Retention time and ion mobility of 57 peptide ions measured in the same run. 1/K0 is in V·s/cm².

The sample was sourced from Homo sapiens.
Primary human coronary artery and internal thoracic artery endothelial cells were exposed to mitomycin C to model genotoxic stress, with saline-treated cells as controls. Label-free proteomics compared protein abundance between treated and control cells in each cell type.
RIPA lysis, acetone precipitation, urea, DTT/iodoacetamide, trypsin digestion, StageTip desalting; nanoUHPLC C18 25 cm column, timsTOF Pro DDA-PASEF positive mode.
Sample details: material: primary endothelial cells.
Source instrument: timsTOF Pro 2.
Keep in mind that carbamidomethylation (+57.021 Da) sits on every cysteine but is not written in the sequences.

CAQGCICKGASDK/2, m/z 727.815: 6.7 min, 1/K0 1.000
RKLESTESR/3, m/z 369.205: 0.8 min, 1/K0 0.714
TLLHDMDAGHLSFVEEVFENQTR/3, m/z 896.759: 55.0 min, 1/K0 1.022
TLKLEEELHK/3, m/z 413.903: 16.8 min, 1/K0 0.743
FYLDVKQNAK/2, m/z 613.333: 19.7 min, 1/K0 0.971
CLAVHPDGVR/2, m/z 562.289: 12.6 min, 1/K0 0.898
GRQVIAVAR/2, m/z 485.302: 10.3 min, 1/K0 0.835
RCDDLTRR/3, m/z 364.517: 5.8 min, 1/K0 0.713
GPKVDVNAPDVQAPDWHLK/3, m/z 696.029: 33.7 min, 1/K0 0.994
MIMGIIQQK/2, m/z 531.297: 31.7 min, 1/K0 0.870
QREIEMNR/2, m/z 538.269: 7.6 min, 1/K0 0.863
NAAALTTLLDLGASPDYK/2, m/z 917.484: 56.9 min, 1/K0 1.235
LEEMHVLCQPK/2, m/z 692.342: 20.1 min, 1/K0 1.028
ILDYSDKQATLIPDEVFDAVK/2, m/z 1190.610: 54.9 min, 1/K0 1.335
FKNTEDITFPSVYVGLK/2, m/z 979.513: 48.4 min, 1/K0 1.199
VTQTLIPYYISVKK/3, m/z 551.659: 40.0 min, 1/K0 0.839
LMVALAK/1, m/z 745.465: 18.5 min, 1/K0 1.005
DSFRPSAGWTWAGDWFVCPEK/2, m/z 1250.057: 58.6 min, 1/K0 1.325
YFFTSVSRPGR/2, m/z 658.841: 18.0 min, 1/K0 0.997
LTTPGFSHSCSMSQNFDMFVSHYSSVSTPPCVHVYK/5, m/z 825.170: 50.1 min, 1/K0 1.036
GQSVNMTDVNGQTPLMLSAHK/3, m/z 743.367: 33.3 min, 1/K0 0.973
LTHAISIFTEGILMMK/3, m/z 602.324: 58.5 min, 1/K0 0.857
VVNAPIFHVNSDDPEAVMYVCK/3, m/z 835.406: 46.4 min, 1/K0 1.046
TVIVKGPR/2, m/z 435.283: 9.2 min, 1/K0 0.843
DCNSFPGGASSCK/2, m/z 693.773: 11.2 min, 1/K0 0.969
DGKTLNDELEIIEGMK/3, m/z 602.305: 48.9 min, 1/K0 0.857
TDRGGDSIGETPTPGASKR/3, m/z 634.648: 8.9 min, 1/K0 0.908
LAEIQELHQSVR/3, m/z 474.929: 20.0 min, 1/K0 0.830
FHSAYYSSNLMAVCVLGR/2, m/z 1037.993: 44.7 min, 1/K0 1.222
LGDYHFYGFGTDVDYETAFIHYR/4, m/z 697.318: 53.5 min, 1/K0 0.944
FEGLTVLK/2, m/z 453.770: 34.5 min, 1/K0 0.820
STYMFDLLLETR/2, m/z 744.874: 58.9 min, 1/K0 1.040
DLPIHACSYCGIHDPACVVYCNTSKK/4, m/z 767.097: 32.9 min, 1/K0 0.994
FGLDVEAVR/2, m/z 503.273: 34.0 min, 1/K0 0.837
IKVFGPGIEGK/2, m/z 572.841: 22.5 min, 1/K0 0.930
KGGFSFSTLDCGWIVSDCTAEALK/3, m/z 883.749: 54.7 min, 1/K0 1.096
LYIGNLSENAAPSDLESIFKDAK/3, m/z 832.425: 55.7 min, 1/K0 1.007
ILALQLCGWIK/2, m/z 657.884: 57.4 min, 1/K0 0.956
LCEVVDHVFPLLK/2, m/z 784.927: 51.2 min, 1/K0 1.114
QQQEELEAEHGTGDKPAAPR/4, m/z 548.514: 9.5 min, 1/K0 0.880
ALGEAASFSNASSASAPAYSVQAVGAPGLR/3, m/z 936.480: 42.9 min, 1/K0 1.178
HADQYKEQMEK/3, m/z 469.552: 6.3 min, 1/K0 0.825
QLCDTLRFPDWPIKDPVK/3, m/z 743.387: 50.8 min, 1/K0 0.969
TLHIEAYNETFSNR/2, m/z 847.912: 26.2 min, 1/K0 1.080
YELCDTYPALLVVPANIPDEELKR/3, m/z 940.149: 57.4 min, 1/K0 1.214
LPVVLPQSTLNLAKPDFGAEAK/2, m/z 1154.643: 52.4 min, 1/K0 1.344
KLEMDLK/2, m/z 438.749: 15.7 min, 1/K0 0.819
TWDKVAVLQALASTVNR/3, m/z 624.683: 54.5 min, 1/K0 0.941
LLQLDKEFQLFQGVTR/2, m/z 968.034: 55.7 min, 1/K0 1.221
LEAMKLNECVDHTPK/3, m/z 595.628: 18.6 min, 1/K0 0.893
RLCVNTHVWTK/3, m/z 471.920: 17.9 min, 1/K0 0.781
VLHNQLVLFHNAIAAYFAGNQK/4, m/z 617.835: 54.8 min, 1/K0 0.891
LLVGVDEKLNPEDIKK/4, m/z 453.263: 30.3 min, 1/K0 0.783
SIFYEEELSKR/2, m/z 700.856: 24.9 min, 1/K0 1.022
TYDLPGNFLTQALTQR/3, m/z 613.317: 57.5 min, 1/K0 0.835
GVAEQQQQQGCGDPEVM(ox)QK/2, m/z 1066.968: 8.8 min, 1/K0 1.158
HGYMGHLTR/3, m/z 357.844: 8.0 min, 1/K0 0.743